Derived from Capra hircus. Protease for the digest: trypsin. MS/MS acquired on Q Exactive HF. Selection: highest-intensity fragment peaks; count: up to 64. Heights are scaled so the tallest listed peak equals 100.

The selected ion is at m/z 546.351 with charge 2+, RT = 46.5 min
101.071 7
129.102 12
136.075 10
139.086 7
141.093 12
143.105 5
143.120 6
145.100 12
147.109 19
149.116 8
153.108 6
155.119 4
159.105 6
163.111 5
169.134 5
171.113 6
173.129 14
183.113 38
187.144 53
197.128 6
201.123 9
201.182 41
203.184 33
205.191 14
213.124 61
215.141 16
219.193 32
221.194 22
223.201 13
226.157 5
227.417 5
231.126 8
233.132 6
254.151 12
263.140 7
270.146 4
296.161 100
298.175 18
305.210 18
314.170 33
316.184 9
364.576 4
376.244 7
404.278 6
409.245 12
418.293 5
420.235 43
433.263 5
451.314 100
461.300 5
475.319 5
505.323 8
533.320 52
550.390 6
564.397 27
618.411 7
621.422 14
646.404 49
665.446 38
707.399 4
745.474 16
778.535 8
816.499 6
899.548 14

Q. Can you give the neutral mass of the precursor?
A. 1090.687 Da; that is (m/z − 1.00728) times 2.

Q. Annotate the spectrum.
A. 213.124 b2 | 296.161 b3-H2O | 298.175 internal-TIT-H2O | 305.210 cleaved tag | 314.170 b3 | 316.184 internal-TIT | 409.245 b4-H2O | 451.314 y1 | 564.397 y2 | 665.446 y3 | 778.535 y4

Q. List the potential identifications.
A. [Acetyl]-AVTITLK[iTRAQ8plex]
Reliability: 0.98
Close rivals: n/a

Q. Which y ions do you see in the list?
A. y1, y2, y3 and y4.

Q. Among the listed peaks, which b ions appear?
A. b2 and b3.

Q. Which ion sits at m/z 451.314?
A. The peak at m/z 451.314 comes from y1, that is, the last residue (K), charge 1+.

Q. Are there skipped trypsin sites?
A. Missed sites: 0.